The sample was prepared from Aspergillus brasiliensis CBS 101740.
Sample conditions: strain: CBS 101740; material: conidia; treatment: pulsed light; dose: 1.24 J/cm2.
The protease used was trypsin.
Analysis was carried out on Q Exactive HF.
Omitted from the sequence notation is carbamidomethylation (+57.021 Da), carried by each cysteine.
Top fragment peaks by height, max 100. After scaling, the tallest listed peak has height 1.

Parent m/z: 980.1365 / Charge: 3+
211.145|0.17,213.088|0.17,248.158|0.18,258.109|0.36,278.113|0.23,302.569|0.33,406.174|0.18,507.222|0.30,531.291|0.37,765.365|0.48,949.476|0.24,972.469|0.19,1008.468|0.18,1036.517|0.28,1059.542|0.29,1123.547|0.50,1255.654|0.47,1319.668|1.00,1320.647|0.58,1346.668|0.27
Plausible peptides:
- YNQTPTDGIQIQEMPVSSAIM[+15.9949]SPWTK (0.90)
Modifications: oxidation on M21
Calculated monoisotopic mass: 2937.3888 Da
Mass error: -0.4 ppm
Intensity explained: 65%
Observed mass: 2937.388 Da
Annotated peaks:
248.158 y(2)
258.109 QE internal
278.113 b(2)
406.174 b(3)
507.222 b(4)
531.291 y(4)
765.365 y(6)
949.476 y(8)
1036.517 y(9)
1059.542 y(10)-CH4SO
1123.547 y(10)
1319.668 y(12)